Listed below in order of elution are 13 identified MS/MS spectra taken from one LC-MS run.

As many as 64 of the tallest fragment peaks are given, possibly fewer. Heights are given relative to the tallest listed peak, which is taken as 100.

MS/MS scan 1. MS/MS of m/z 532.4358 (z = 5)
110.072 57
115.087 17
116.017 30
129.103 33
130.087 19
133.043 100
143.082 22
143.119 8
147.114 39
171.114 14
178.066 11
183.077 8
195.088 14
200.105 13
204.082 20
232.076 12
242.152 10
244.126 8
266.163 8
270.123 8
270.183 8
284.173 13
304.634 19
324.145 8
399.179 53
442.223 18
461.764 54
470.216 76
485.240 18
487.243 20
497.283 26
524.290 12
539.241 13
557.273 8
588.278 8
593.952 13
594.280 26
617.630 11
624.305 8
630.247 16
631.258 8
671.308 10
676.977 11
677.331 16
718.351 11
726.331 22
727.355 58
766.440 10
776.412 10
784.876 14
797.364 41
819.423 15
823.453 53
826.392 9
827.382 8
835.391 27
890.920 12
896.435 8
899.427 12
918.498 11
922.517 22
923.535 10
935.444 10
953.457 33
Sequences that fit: {"HGFGAC(cam)C(cam)AQTDPERHEC(cam)FLTHK": "strong, 90%"}
Error: +3.9 ppm
Assignments:
110.072 57 <immonium H>
115.087 17 <?>
116.017 30 <?>
129.103 33 <y1-H2O>
130.087 19 <y1-NH3>
133.043 100 <immonium C(cam)>
143.082 22 <?>
143.119 8 <?>
147.114 39 <y1>
171.114 14 <?>
178.066 11 <?>
183.077 8 <?>
195.088 14 <b2>
200.105 13 <?>
204.082 20 <?>
232.076 12 <?>
242.152 10 <?>
244.126 8 <?>
266.163 8 <y2-H2O>
270.123 8 <?>
270.183 8 <?>
284.173 13 <y2>
304.634 19 <?>
324.145 8 <b3-H2O>
399.179 53 <b4>
442.223 18 <a5>
461.764 54 <?>
470.216 76 <b5>
485.240 18 <y11^3>
487.243 20 <?>
497.283 26 <?>
524.290 12 <?>
539.241 13 <?>
557.273 8 <y13^3>
588.278 8 <?>
593.952 13 <?>
594.280 26 <?>
617.630 11 <?>
624.305 8 <?>
630.247 16 <b6>
631.258 8 <?>
671.308 10 <?>
676.977 11 <y16^3>
677.331 16 <?>
718.351 11 <y11-H2O^2>
726.331 22 <?>
727.355 58 <y11^2>
766.440 10 <?>
776.412 10 <?>
784.876 14 <y12^2>
797.364 41 <?>
819.423 15 <?>
823.453 53 <?>
826.392 9 <y13-H2O^2>
827.382 8 <?>
835.391 27 <y13^2>
890.920 12 <y14-NH3^2>
896.435 8 <?>
899.427 12 <y14^2>
918.498 11 <?>
922.517 22 <?>
923.535 10 <?>
935.444 10 <?>
953.457 33 <?>

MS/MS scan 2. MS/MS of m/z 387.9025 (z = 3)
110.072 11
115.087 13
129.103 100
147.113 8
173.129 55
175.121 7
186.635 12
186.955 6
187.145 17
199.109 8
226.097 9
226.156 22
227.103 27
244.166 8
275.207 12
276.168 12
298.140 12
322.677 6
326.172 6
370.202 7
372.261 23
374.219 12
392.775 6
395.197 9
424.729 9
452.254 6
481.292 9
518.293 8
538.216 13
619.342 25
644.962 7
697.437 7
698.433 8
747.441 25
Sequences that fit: {"TVTIKTIETR": "very strong, 99%"}
Error: +7.9 ppm
Assignments:
110.072 11 <?>
115.087 13 <?>
129.103 100 <?>
147.113 8 <?>
173.129 55 <a2>
175.121 7 <y1>
186.635 12 <?>
186.955 6 <?>
187.145 17 <?>
199.109 8 <?>
226.097 9 <?>
226.156 22 <?>
227.103 27 <?>
244.166 8 <?>
275.207 12 <?>
276.168 12 <y2>
298.140 12 <?>
322.677 6 <?>
326.172 6 <?>
370.202 7 <?>
372.261 23 <?>
374.219 12 <y6^2>
392.775 6 <?>
395.197 9 <?>
424.729 9 <?>
452.254 6 <?>
481.292 9 <y8^2>
518.293 8 <y4>
538.216 13 <?>
619.342 25 <y5>
644.962 7 <?>
697.437 7 <?>
698.433 8 <?>
747.441 25 <y6>

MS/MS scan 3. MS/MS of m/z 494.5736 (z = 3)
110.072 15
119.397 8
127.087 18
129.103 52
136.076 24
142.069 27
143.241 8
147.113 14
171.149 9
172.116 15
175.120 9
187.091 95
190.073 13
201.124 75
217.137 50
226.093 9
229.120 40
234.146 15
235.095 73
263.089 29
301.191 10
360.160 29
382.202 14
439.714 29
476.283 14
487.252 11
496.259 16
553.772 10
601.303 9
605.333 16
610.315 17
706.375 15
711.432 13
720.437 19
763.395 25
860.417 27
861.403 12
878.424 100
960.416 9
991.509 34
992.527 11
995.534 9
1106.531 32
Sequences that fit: {"MMIDLDGTENKSK": "very strong, 99%"}
Error: +5.9 ppm
Assignments:
110.072 15 <?>
119.397 8 <?>
127.087 18 <?>
129.103 52 <y1-H2O>
136.076 24 <?>
142.069 27 <?>
143.241 8 <?>
147.113 14 <y1>
171.149 9 <?>
172.116 15 <?>
175.120 9 <?>
187.091 95 <?>
190.073 13 <?>
201.124 75 <int(ID-CO)>
217.137 50 <?>
226.093 9 <?>
229.120 40 <int(ID)>
234.146 15 <y2>
235.095 73 <a2>
263.089 29 <b2>
301.191 10 <?>
360.160 29 <int(MID)>
382.202 14 <y7^2>
439.714 29 <y8^2>
476.283 14 <y4>
487.252 11 <y9-H2O^2>
496.259 16 <y9^2>
553.772 10 <y10^2>
601.303 9 <y11-H2O^2>
605.333 16 <y5>
610.315 17 <y11^2>
706.375 15 <y6>
711.432 13 <?>
720.437 19 <?>
763.395 25 <y7>
860.417 27 <y8-H2O>
861.403 12 <y8-NH3>
878.424 100 <y8>
960.416 9 <?>
991.509 34 <y9>
992.527 11 <?>
995.534 9 <?>
1106.531 32 <y10>

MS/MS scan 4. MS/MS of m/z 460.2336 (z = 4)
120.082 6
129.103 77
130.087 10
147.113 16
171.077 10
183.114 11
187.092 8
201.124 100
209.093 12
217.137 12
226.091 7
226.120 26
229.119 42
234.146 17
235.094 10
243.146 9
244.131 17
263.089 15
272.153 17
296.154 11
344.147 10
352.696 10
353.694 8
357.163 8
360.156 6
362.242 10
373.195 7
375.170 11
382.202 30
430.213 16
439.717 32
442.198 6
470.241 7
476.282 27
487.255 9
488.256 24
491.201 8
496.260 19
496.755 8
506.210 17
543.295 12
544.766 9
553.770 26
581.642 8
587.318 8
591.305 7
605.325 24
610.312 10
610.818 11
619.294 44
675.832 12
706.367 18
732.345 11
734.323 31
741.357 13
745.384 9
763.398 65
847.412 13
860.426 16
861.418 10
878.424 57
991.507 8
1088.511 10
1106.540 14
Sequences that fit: {"IDKMMIDLDGTENKSK": "very strong, 99%"}
Error: +5.0 ppm
Assignments:
120.082 6 <?>
129.103 77 <y1-H2O>
130.087 10 <y1-NH3>
147.113 16 <y1>
171.077 10 <?>
183.114 11 <?>
187.092 8 <?>
201.124 100 <a2>
209.093 12 <?>
217.137 12 <?>
226.091 7 <?>
226.120 26 <?>
229.119 42 <b2>
234.146 17 <y2>
235.094 10 <int(MM-CO)>
243.146 9 <int(NK)>
244.131 17 <int(DK)>
263.089 15 <int(MM)>
272.153 17 <?>
296.154 11 <?>
344.147 10 <int(DLD)>
352.696 10 <?>
353.694 8 <y6^2>
357.163 8 <?>
360.156 6 <?>
362.242 10 <y3>
373.195 7 <y7-H2O^2>
375.170 11 <int(DKM)>
382.202 30 <y7^2>
430.213 16 <?>
439.717 32 <y8^2>
442.198 6 <?>
470.241 7 <b4-H2O>
476.282 27 <y4>
487.255 9 <y9-H2O^2>
488.256 24 <b4>
491.201 8 <int(MMID)>
496.260 19 <y9^2>
496.755 8 <?>
506.210 17 <int(DKMM)>
543.295 12 <?>
544.766 9 <y10-H2O^2>
553.770 26 <y10^2>
581.642 8 <?>
587.318 8 <y5-H2O>
591.305 7 <a5>
605.325 24 <y5>
610.312 10 <y11^2>
610.818 11 <y11^2 M+1>
619.294 44 <b5>
675.832 12 <y12^2>
706.367 18 <y6>
732.345 11 <y13-H2O^2>
734.323 31 <?>
741.357 13 <y13^2>
745.384 9 <y7-H2O>
763.398 65 <y7>
847.412 13 <b7>
860.426 16 <y8-H2O>
861.418 10 <?>
878.424 57 <y8>
991.507 8 <y9>
1088.511 10 <y10-H2O>
1106.540 14 <y10>

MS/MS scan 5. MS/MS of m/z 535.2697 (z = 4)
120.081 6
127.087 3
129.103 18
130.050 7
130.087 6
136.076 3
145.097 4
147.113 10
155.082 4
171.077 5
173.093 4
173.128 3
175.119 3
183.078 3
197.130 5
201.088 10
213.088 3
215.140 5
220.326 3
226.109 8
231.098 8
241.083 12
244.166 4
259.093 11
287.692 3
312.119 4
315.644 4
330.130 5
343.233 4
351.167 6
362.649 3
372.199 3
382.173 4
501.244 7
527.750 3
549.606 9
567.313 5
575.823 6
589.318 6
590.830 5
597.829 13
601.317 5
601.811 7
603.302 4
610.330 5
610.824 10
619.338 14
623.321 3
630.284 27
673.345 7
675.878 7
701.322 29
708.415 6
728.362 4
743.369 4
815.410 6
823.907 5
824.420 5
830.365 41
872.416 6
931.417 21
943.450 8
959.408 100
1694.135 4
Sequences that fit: {"RQSEEAEELSNTNLSKFR": "strong, 90%"}
Error: +4.5 ppm
Assignments:
120.081 6 <immonium F>
127.087 3 <?>
129.103 18 <?>
130.050 7 <?>
130.087 6 <?>
136.076 3 <?>
145.097 4 <?>
147.113 10 <?>
155.082 4 <?>
171.077 5 <?>
173.093 4 <int(EA-CO)>
173.128 3 <?>
175.119 3 <y1>
183.078 3 <int(EA-H2O)>
197.130 5 <?>
201.088 10 <int(EA)>
213.088 3 <?>
215.140 5 <?>
220.326 3 <?>
226.109 8 <?>
231.098 8 <int(EE-CO)>
241.083 12 <int(EE-H2O)>
244.166 4 <?>
259.093 11 <int(EE)>
287.692 3 <?>
312.119 4 <int(EEA-H2O)>
315.644 4 <b5^2>
330.130 5 <int(EEA)>
343.233 4 <?>
351.167 6 <b6^2>
362.649 3 <?>
372.199 3 <b3>
382.173 4 <?>
501.244 7 <b4>
527.750 3 <b9-H2O^2>
549.606 9 <?>
567.313 5 <?>
575.823 6 <?>
589.318 6 <?>
590.830 5 <?>
597.829 13 <?>
601.317 5 <?>
601.811 7 <?>
603.302 4 <?>
610.330 5 <?>
610.824 10 <?>
619.338 14 <?>
623.321 3 <?>
630.284 27 <b5>
673.345 7 <?>
675.878 7 <?>
701.322 29 <b6>
708.415 6 <?>
728.362 4 <?>
743.369 4 <?>
815.410 6 <?>
823.907 5 <?>
824.420 5 <?>
830.365 41 <b7>
872.416 6 <?>
931.417 21 <a8>
943.450 8 <?>
959.408 100 <b8>
1694.135 4 <?>

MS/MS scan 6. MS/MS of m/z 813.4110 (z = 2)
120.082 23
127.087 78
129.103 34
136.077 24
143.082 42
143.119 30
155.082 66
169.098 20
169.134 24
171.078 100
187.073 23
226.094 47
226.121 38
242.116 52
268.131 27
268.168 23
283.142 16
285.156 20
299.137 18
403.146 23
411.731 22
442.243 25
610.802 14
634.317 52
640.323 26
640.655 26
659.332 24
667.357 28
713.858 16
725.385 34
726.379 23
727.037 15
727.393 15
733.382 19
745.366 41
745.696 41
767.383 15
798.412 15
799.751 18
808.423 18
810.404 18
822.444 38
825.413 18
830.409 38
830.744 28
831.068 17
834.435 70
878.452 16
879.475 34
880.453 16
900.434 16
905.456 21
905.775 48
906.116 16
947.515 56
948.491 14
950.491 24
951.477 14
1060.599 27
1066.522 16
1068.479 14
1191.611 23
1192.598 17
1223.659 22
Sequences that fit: {"DTGEYLLTVSNAAGSK": "strong, 90%"}
Error: +8.0 ppm
Assignments:
120.082 23 <?>
127.087 78 <?>
129.103 34 <y1-H2O>
136.077 24 <immonium Y>
143.082 42 <?>
143.119 30 <?>
155.082 66 <?>
169.098 20 <?>
169.134 24 <?>
171.078 100 <?>
187.073 23 <?>
226.094 47 <?>
226.121 38 <?>
242.116 52 <?>
268.131 27 <?>
268.168 23 <?>
283.142 16 <?>
285.156 20 <?>
299.137 18 <?>
403.146 23 <b4>
411.731 22 <?>
442.243 25 <?>
610.802 14 <?>
634.317 52 <y7>
640.323 26 <?>
640.655 26 <?>
659.332 24 <?>
667.357 28 <?>
713.858 16 <?>
725.385 34 <?>
726.379 23 <?>
727.037 15 <?>
727.393 15 <?>
733.382 19 <y8>
745.366 41 <?>
745.696 41 <?>
767.383 15 <?>
798.412 15 <?>
799.751 18 <?>
808.423 18 <?>
810.404 18 <?>
822.444 38 <?>
825.413 18 <?>
830.409 38 <?>
830.744 28 <?>
831.068 17 <?>
834.435 70 <y9>
878.452 16 <?>
879.475 34 <?>
880.453 16 <?>
900.434 16 <?>
905.456 21 <?>
905.775 48 <?>
906.116 16 <?>
947.515 56 <y10>
948.491 14 <?>
950.491 24 <?>
951.477 14 <?>
1060.599 27 <y11>
1066.522 16 <?>
1068.479 14 <?>
1191.611 23 <?>
1192.598 17 <?>
1223.659 22 <y12>

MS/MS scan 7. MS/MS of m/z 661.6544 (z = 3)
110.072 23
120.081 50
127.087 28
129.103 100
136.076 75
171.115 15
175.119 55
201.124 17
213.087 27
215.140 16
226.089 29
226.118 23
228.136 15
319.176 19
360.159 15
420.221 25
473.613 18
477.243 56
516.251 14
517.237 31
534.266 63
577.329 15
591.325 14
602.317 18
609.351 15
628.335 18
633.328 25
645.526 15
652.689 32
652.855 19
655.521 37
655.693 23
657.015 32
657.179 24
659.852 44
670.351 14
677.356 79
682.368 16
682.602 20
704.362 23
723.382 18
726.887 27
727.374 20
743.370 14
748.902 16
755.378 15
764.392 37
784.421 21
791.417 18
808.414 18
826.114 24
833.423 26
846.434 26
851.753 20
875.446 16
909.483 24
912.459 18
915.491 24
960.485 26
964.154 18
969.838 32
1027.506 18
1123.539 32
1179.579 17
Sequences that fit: {"VTSSGGGGSGLPDFSSLGSSAR": "strong, 90%"}
Error: +3.7 ppm
Assignments:
110.072 23 <?>
120.081 50 <immonium F>
127.087 28 <?>
129.103 100 <?>
136.076 75 <?>
171.115 15 <?>
175.119 55 <y1>
201.124 17 <b2>
213.087 27 <?>
215.140 16 <?>
226.089 29 <?>
226.118 23 <?>
228.136 15 <?>
319.176 19 <?>
360.159 15 <?>
420.221 25 <y4>
473.613 18 <?>
477.243 56 <y5>
516.251 14 <?>
517.237 31 <?>
534.266 63 <?>
577.329 15 <?>
591.325 14 <?>
602.317 18 <?>
609.351 15 <?>
628.335 18 <?>
633.328 25 <?>
645.526 15 <?>
652.689 32 <?>
652.855 19 <?>
655.521 37 <?>
655.693 23 <?>
657.015 32 <?>
657.179 24 <?>
659.852 44 <?>
670.351 14 <?>
677.356 79 <y7>
682.368 16 <?>
682.602 20 <?>
704.362 23 <?>
723.382 18 <?>
726.887 27 <?>
727.374 20 <?>
743.370 14 <?>
748.902 16 <?>
755.378 15 <?>
764.392 37 <y8>
784.421 21 <?>
791.417 18 <?>
808.414 18 <?>
826.114 24 <?>
833.423 26 <?>
846.434 26 <?>
851.753 20 <?>
875.446 16 <?>
909.483 24 <?>
912.459 18 <?>
915.491 24 <?>
960.485 26 <?>
964.154 18 <?>
969.838 32 <?>
1027.506 18 <?>
1123.539 32 <y11>
1179.579 17 <?>

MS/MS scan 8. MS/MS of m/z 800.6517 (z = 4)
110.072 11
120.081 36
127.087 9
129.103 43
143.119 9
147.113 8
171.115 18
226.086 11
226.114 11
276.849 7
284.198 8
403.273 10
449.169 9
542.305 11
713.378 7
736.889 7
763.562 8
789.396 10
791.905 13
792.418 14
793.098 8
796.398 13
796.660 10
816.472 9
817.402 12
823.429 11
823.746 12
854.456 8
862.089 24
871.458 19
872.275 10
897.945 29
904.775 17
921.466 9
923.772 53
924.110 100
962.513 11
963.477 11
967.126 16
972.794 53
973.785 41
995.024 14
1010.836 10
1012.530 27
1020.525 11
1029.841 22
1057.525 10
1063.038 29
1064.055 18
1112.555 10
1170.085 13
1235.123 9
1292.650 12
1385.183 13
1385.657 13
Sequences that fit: {"IGIFGEDEDVTTKAFTGREFDELSPAAQR": "strong, 90%"}
Error: +9.6 ppm
Assignments:
110.072 11 <?>
120.081 36 <immonium F>
127.087 9 <?>
129.103 43 <?>
143.119 9 <a2>
147.113 8 <?>
171.115 18 <b2>
226.086 11 <?>
226.114 11 <?>
276.849 7 <?>
284.198 8 <b3>
403.273 10 <?>
449.169 9 <int(FGED)>
542.305 11 <y5>
713.378 7 <?>
736.889 7 <?>
763.562 8 <?>
789.396 10 <?>
791.905 13 <?>
792.418 14 <?>
793.098 8 <?>
796.398 13 <precursor-NH3^4>
796.660 10 <?>
816.472 9 <?>
817.402 12 <?>
823.429 11 <?>
823.746 12 <?>
854.456 8 <?>
862.089 24 <?>
871.458 19 <y8>
872.275 10 <?>
897.945 29 <y16^2>
904.775 17 <?>
921.466 9 <?>
923.772 53 <y25^3>
924.110 100 <y25^3 M+1>
962.513 11 <?>
963.477 11 <?>
967.126 16 <?>
972.794 53 <y26^3>
973.785 41 <?>
995.024 14 <?>
1010.836 10 <?>
1012.530 27 <?>
1020.525 11 <?>
1029.841 22 <?>
1057.525 10 <?>
1063.038 29 <y19^2>
1064.055 18 <?>
1112.555 10 <?>
1170.085 13 <y21^2>
1235.123 9 <?>
1292.650 12 <?>
1385.183 13 <?>
1385.657 13 <?>

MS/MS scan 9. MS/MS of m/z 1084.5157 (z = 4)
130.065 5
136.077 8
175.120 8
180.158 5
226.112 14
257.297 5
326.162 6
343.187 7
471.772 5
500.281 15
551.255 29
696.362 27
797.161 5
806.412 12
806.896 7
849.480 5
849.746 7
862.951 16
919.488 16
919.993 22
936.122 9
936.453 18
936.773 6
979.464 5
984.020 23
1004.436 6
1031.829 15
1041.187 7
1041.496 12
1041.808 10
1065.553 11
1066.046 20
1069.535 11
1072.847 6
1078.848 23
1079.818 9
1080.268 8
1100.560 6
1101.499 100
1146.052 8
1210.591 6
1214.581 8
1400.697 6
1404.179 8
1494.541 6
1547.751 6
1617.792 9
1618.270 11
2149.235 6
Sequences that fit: {"WRPPDRIGAGGIDGYLIEYC(cam)KEGSDEWIPC(cam)NTEPVER": "strong, 90%"}
Error: +4.1 ppm
Assignments:
130.065 5 <?>
136.077 8 <immonium Y>
175.120 8 <y1>
180.158 5 <?>
226.112 14 <?>
257.297 5 <?>
326.162 6 <b2-NH3>
343.187 7 <b2>
471.772 5 <?>
500.281 15 <y4>
551.255 29 <y9^2>
696.362 27 <b13^2>
797.161 5 <?>
806.412 12 <b15^2>
806.896 7 <?>
849.480 5 <?>
849.746 7 <b22^3>
862.951 16 <b16^2>
919.488 16 <b17^2>
919.993 22 <b17^2 M+1>
936.122 9 <b25^3>
936.453 18 <b25^3 M+1>
936.773 6 <?>
979.464 5 <?>
984.020 23 <b18^2>
1004.436 6 <y8>
1031.829 15 <?>
1041.187 7 <?>
1041.496 12 <?>
1041.808 10 <?>
1065.553 11 <b19^2>
1066.046 20 <b19^2 M+1>
1069.535 11 <?>
1072.847 6 <?>
1078.848 23 <b28^3>
1079.818 9 <?>
1080.268 8 <precursor-NH3^4>
1100.560 6 <?>
1101.499 100 <y9>
1146.052 8 <?>
1210.591 6 <?>
1214.581 8 <y10>
1400.697 6 <?>
1404.179 8 <?>
1494.541 6 <?>
1547.751 6 <?>
1617.792 9 <b28^2>
1618.270 11 <?>
2149.235 6 <?>

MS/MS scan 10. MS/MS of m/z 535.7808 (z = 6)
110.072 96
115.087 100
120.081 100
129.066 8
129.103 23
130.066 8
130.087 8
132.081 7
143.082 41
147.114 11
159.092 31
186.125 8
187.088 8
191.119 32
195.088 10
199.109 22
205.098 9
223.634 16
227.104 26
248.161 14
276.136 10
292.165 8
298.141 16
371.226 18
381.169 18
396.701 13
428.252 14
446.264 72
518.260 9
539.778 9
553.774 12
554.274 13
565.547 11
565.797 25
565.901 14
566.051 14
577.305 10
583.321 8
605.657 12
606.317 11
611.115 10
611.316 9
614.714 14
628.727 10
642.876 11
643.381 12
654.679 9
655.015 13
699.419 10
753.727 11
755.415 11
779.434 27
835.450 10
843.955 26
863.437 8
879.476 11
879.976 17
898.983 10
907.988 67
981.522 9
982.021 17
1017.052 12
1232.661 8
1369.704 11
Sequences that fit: {"AAWGHVSKNPEAFGAEC(cam)LIRLFTAHPTTK": "very strong, 99%"}
Error: +5.3 ppm
Assignments:
110.072 96 <immonium H>
115.087 100 <a2>
120.081 100 <immonium F>
129.066 8 <int(GA)>
129.103 23 <y1-H2O>
130.066 8 <?>
130.087 8 <y1-NH3>
132.081 7 <?>
143.082 41 <b2>
147.114 11 <y1>
159.092 31 <immonium W>
186.125 8 <?>
187.088 8 <?>
191.119 32 <?>
195.088 10 <int(GH)>
199.109 22 <int(PT)>
205.098 9 <int(FG)>
223.634 16 <y4^2>
227.104 26 <int(PE)>
248.161 14 <y2>
276.136 10 <int(AFG)>
292.165 8 <y5^2>
298.141 16 <int(PEA)>
371.226 18 <?>
381.169 18 <int(WGH)>
396.701 13 <?>
428.252 14 <y4-H2O>
446.264 72 <y4>
518.260 9 <?>
539.778 9 <?>
553.774 12 <?>
554.274 13 <?>
565.547 11 <?>
565.797 25 <?>
565.901 14 <?>
566.051 14 <?>
577.305 10 <?>
583.321 8 <y5>
605.657 12 <y16^3>
606.317 11 <?>
611.115 10 <?>
611.316 9 <?>
614.714 14 <?>
628.727 10 <?>
642.876 11 <y11^2>
643.381 12 <y11^2 M+1>
654.679 9 <y17^3>
655.015 13 <y17^3 M+1>
699.419 10 <y12^2>
753.727 11 <y20^3>
755.415 11 <y7>
779.434 27 <y13^2>
835.450 10 <y14-NH3^2>
843.955 26 <y14^2>
863.437 8 <?>
879.476 11 <y15^2>
879.976 17 <y15^2 M+1>
898.983 10 <y16-H2O^2>
907.988 67 <y16^2>
981.522 9 <y17^2>
982.021 17 <y17^2 M+1>
1017.052 12 <y18^2>
1232.661 8 <?>
1369.704 11 <?>

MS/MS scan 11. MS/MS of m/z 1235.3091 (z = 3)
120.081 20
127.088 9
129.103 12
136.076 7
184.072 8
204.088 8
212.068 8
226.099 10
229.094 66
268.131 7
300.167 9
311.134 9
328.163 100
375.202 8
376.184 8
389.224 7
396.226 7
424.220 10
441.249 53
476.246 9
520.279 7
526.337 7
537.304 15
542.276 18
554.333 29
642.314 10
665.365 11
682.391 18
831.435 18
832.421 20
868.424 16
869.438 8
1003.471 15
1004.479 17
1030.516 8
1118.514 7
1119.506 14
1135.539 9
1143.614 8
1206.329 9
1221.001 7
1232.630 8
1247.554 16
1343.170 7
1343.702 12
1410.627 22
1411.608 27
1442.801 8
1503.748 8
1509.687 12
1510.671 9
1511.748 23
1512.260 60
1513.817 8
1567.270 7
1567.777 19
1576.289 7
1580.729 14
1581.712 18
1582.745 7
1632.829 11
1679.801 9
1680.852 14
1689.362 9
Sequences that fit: {"NNVLLQPLQSDTPYKITVVAVYEDGDGGQLTGNGK": "strong, 90%"}
Error: +8.5 ppm
Assignments:
120.081 20 <?>
127.088 9 <?>
129.103 12 <y1-H2O>
136.076 7 <immonium Y>
184.072 8 <?>
204.088 8 <?>
212.068 8 <b2-NH3>
226.099 10 <?>
229.094 66 <b2>
268.131 7 <?>
300.167 9 <a3>
311.134 9 <b3-NH3>
328.163 100 <b3>
375.202 8 <y4>
376.184 8 <?>
389.224 7 <?>
396.226 7 <?>
424.220 10 <b4-NH3>
441.249 53 <b4>
476.246 9 <y5>
520.279 7 <?>
526.337 7 <a5>
537.304 15 <b5-NH3>
542.276 18 <?>
554.333 29 <b5>
642.314 10 <int(PLQSDT)>
665.365 11 <b6-NH3>
682.391 18 <b6>
831.435 18 <y9>
832.421 20 <?>
868.424 16 <?>
869.438 8 <?>
1003.471 15 <?>
1004.479 17 <?>
1030.516 8 <?>
1118.514 7 <y12>
1119.506 14 <?>
1135.539 9 <?>
1143.614 8 <?>
1206.329 9 <?>
1221.001 7 <?>
1232.630 8 <y24-H2O^2>
1247.554 16 <y13>
1343.170 7 <?>
1343.702 12 <?>
1410.627 22 <y14>
1411.608 27 <?>
1442.801 8 <?>
1503.748 8 <?>
1509.687 12 <y15>
1510.671 9 <?>
1511.748 23 <y29^2>
1512.260 60 <y29^2 M+1>
1513.817 8 <?>
1567.270 7 <y30-NH3^2>
1567.777 19 <y30-NH3^2 M+1>
1576.289 7 <?>
1580.729 14 <y16>
1581.712 18 <?>
1582.745 7 <?>
1632.829 11 <?>
1679.801 9 <y17>
1680.852 14 <?>
1689.362 9 <?>

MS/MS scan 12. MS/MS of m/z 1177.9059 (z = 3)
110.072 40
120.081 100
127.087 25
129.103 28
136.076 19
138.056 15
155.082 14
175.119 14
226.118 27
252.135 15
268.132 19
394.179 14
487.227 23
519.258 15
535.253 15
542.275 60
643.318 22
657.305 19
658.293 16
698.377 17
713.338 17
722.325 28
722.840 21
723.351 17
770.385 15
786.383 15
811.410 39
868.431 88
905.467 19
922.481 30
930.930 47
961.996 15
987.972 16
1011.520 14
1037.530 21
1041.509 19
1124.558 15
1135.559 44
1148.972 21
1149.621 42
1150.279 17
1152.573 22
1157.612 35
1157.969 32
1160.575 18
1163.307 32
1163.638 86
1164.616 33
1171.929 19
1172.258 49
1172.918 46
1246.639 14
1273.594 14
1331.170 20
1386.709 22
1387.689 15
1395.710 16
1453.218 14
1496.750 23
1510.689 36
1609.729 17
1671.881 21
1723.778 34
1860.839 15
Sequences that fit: {"YTFESDKGLYQLLIHNVNEDDDAEYTVLAR": "strong, 90%"}
Error: +3.3 ppm
Assignments:
110.072 40 <immonium H>
120.081 100 <immonium F>
127.087 25 <?>
129.103 28 <?>
136.076 19 <immonium Y>
138.056 15 <?>
155.082 14 <?>
175.119 14 <y1>
226.118 27 <?>
252.135 15 <?>
268.132 19 <?>
394.179 14 <b3-H2O>
487.227 23 <?>
519.258 15 <y9^2>
535.253 15 <?>
542.275 60 <?>
643.318 22 <?>
657.305 19 <?>
658.293 16 <b11-NH3^2>
698.377 17 <?>
713.338 17 <?>
722.325 28 <?>
722.840 21 <?>
723.351 17 <b12^2>
770.385 15 <?>
786.383 15 <?>
811.410 39 <?>
868.431 88 <?>
905.467 19 <y8-NH3>
922.481 30 <y8>
930.930 47 <y16^2>
961.996 15 <b16^2>
987.972 16 <?>
1011.520 14 <b17^2>
1037.530 21 <y9>
1041.509 19 <b9>
1124.558 15 <b19-NH3^2>
1135.559 44 <?>
1148.972 21 <?>
1149.621 42 <?>
1150.279 17 <?>
1152.573 22 <y10>
1157.612 35 <?>
1157.969 32 <?>
1160.575 18 <?>
1163.307 32 <?>
1163.638 86 <?>
1164.616 33 <?>
1171.929 19 <?>
1172.258 49 <?>
1172.918 46 <?>
1246.639 14 <?>
1273.594 14 <?>
1331.170 20 <y23^2>
1386.709 22 <y24-NH3^2>
1387.689 15 <?>
1395.710 16 <?>
1453.218 14 <?>
1496.750 23 <?>
1510.689 36 <y13>
1609.729 17 <y14>
1671.881 21 <b14>
1723.778 34 <y15>
1860.839 15 <y16>

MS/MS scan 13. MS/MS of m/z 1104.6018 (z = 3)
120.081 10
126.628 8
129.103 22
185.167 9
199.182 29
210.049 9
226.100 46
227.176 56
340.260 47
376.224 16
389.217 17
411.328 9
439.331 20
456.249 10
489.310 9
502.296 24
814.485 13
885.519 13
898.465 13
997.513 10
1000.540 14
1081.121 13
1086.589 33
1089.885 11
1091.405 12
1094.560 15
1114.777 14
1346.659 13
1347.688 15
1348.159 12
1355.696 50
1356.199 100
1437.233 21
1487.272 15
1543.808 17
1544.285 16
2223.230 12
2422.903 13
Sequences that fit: {"LLIVYPWTQRFFTEFGNLSNAQAILGNAK": "strong, 90%"}
Error: +10.0 ppm
Assignments:
120.081 10 <immonium F>
126.628 8 <?>
129.103 22 <y1-H2O>
185.167 9 <?>
199.182 29 <a2>
210.049 9 <?>
226.100 46 <?>
227.176 56 <b2>
340.260 47 <b3>
376.224 16 <int(IVY)>
389.217 17 <y4>
411.328 9 <?>
439.331 20 <b4>
456.249 10 <?>
489.310 9 <int(LIVY)>
502.296 24 <y5>
814.485 13 <y8>
885.519 13 <b7>
898.465 13 <?>
997.513 10 <?>
1000.540 14 <?>
1081.121 13 <?>
1086.589 33 <y11>
1089.885 11 <?>
1091.405 12 <?>
1094.560 15 <?>
1114.777 14 <?>
1346.659 13 <y24-H2O^2>
1347.688 15 <?>
1348.159 12 <?>
1355.696 50 <y24^2>
1356.199 100 <y24^2 M+1>
1437.233 21 <y25^2>
1487.272 15 <?>
1543.808 17 <?>
1544.285 16 <?>
2223.230 12 <?>
2422.903 13 <?>

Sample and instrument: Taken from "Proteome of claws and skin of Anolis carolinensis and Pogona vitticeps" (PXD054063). The study covers Anolis carolinensis and Pogona vitticeps. Digestion of the proteins employed trypsin. Instrument used: Orbitrap Exploris 480. Fragmentation used: HCD.